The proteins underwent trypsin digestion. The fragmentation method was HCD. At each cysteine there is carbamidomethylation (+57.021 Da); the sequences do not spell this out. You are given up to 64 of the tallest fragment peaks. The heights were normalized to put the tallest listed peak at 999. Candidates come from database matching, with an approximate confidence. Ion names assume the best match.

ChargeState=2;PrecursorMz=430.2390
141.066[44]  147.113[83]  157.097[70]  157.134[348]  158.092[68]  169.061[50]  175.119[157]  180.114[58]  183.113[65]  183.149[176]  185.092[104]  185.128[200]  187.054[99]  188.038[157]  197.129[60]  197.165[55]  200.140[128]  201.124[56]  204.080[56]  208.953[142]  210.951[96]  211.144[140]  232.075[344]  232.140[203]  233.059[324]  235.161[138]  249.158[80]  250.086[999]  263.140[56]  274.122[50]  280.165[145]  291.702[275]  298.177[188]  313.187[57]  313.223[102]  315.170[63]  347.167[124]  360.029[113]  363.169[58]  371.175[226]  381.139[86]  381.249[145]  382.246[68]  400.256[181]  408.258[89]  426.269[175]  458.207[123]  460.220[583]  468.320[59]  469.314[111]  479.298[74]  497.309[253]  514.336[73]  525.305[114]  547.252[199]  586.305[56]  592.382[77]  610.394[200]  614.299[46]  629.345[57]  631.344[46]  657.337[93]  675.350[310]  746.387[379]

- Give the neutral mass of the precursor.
  858.463 Da, i.e. (m/z − 1.00728) × 2.

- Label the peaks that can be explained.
  250.086 [y2 +CA], 363.169 [y3 +L], 460.220 [y4 +P], 547.252 [y5 +S], 675.350 [y6 +K], 746.387 [y7 +A], 185.128 [b2 +IA], 313.223 [b3 +K], 400.256 [b4 +S], 497.309 [b5 +P], 249.158 [b5++], 610.394 [b6 +L], 232.075 [y2-H2O], 657.337 [y6-H2O], 382.246 [b4-H2O], 479.298 [b5-H2O], 592.382 [b6-H2O], 157.134 [a2], 469.314 [a5], 157.097 [internal SP-CO], 183.149 [internal PL-CO], 185.092 [internal SP], 200.140 [internal AK], 211.144 [internal PL], 274.122 [internal LC], 280.165 [internal SPL-H2O], 298.177 [internal SPL], 313.187 [internal KSP], 371.175 [internal PLC], 426.269 [internal KSPL], 458.207 [internal SPLC]

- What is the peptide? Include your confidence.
  IAKSPLCA
P(correct): 99%

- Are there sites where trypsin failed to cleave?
  The chain stayed uncut after K3, which makes 1.